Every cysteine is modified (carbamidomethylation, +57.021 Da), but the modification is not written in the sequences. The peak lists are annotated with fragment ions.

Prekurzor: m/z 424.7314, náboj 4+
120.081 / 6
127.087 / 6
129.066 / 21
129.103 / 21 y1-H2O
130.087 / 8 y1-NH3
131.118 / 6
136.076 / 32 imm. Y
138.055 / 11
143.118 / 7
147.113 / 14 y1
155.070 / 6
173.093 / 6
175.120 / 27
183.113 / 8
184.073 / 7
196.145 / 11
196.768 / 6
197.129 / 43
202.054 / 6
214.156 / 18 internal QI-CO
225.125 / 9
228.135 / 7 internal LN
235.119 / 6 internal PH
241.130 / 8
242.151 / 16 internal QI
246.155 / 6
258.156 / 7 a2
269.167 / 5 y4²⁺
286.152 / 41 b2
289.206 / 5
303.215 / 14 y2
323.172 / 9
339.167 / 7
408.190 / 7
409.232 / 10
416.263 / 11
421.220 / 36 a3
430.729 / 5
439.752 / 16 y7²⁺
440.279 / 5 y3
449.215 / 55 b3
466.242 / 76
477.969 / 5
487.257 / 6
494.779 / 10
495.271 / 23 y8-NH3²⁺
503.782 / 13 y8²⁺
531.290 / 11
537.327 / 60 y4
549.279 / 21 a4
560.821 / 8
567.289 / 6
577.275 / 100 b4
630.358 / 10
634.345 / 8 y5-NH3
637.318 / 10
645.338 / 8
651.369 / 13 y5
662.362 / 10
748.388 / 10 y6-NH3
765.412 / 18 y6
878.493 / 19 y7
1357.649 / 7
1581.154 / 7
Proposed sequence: REYQIQLNNPHRK
Confidence: secure, 99%
Mods: none
Formula: C73H118N26O21
Monoisotopic mass: 1694.8965 Da
Precursor mass error: +0.0 ppm
Intensity explained: 58%
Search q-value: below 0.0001
Order not shown by the fragments: R1-E2

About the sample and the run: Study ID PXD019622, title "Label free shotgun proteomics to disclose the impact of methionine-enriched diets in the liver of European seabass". organism=Dicentrarchus labrax. Conditions of this sample: material: liver; time: 85 days of feeding. The sample was digested using trypsin. Which instrument? Q Exactive.